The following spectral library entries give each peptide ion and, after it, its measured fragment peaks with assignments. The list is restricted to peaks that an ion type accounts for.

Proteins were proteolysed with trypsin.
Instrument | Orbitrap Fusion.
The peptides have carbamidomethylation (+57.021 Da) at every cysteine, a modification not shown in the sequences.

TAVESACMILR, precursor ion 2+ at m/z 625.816
171.113;11 "internal AV"
173.092;100 "b_2"
175.119;68 "y_1"
199.179;16 "internal IL-CO"
201.123;38 "internal VE-CO"
227.175;11 "internal IL"
229.118;26 "internal VE"
288.202;13 "y_2"
692.358;16 "y_5"
850.426;77 "y_7"
979.475;75 "y_8"
Confidence in the match: 0.99